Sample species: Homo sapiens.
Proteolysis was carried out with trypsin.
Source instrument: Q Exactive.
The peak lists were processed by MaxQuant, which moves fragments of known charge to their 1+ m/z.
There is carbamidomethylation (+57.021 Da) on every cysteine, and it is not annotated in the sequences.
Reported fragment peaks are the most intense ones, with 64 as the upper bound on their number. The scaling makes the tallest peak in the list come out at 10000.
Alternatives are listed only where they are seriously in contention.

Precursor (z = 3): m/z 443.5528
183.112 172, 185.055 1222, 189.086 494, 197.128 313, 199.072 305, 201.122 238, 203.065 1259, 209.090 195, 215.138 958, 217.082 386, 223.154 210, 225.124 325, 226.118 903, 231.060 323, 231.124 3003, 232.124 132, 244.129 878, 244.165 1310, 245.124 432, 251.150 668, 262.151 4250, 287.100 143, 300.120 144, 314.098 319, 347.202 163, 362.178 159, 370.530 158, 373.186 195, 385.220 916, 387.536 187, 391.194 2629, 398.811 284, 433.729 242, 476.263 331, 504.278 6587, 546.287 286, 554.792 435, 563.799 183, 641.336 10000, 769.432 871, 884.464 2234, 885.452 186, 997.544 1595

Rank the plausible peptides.
DSELDKHLESR (confidence 99%)

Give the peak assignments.
- b2-H2O, 185.055
- internal SE-CO, 189.086
- internal SE-H2O, 199.072
- b2, 203.065
- internal SE, 217.082
- internal HL-CO, 223.154
- y4-NH3++, 244.129
- y2-NH3, 245.124
- internal HL, 251.150
- y2, 262.151
- b3-H2O, 314.098
- y3-H2O, 373.186
- y6++, 385.220
- y3, 391.194
- y7-H2O++, 433.729
- y4, 504.278
- y9-H2O++, 554.792
- y9++, 563.799
- y5, 641.336
- y6, 769.432
- y7, 884.464
- y8, 997.544

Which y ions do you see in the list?
y2, y3, y4, y5, y6, y7, y8 and y9.

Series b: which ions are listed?
b2.

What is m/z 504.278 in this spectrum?
m/z: 504.278 | Ion: y4 | Description: the last 4 residues (LESR), charge 1+

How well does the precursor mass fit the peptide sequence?
The theoretical value, m/z 443.5529, yields a relative error of -0.2 ppm.